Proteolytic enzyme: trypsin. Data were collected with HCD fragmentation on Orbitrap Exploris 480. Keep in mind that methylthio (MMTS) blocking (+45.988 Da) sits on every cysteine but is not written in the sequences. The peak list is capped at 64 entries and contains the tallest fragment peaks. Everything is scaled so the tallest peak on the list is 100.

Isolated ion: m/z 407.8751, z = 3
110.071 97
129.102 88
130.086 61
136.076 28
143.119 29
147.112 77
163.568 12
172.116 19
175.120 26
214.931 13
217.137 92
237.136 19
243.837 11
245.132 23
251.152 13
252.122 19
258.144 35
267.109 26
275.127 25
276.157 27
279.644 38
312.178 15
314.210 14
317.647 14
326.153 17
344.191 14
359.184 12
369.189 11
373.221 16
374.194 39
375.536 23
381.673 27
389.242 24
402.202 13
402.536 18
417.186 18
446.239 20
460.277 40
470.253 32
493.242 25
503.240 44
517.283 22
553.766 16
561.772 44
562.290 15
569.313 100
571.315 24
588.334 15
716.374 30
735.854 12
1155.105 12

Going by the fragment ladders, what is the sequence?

Precursor at m/z 407.8751 and 3+, hence neutral mass 1220.603 Da.

y fragments, read from the C-terminus, starting with one water and one proton (19.018):
y1 147.112: +128.094 = K
y2 276.157: +129.045 = E
y3 389.242: +113.085 = L/I
y4 460.277: +71.035 = A
y5 588.334: +128.057 = Q
Delta mass, final y ion to intact peptide (MH+): 633.28 = a gap (residues unknown)

b ions: N-terminus first, starting mass one proton (1.007):
b2 237.136: +236.129 = a gap that may be H + V (this step gives no order)
b3 374.194: +137.058 = H
b4 503.240: +129.046 = E

b 503.240 plus y 588.334 differs from the neutral mass plus two protons by 131.04 = M

Sequence with mass gaps: [gap 236.129]HEMQALEK. L stands for leucine or isoleucine, which have the same mass.

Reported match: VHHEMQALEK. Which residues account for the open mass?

VH weighs 236.127, for the gap of 236.129.
Its calculated mass is 1220.597 Da, and the precursor gives 1220.603.

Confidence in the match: 99%
Labelled peaks: 110.071 [immonium H] | 129.102 [y1-H2O] | 130.086 [y1-NH3] | 147.112 [y1] | 237.136 [b2] | 252.122 [b4²⁺] | 258.144 [y2-H2O] | 267.109 [internal HE] | 275.127 [internal HH] | 276.157 [y2] | 317.647 [b5²⁺] | 374.194 [b3] | 381.673 [b6²⁺] | 389.242 [y3] | 402.202 [p-NH3³⁺] | 402.536 [p-NH3³⁺ isotope] | 417.186 [b7²⁺] | 460.277 [y4] | 493.242 [y8²⁺] | 503.240 [b4] | 561.772 [y9²⁺] | 571.315 [y5-NH3] | 588.334 [y5]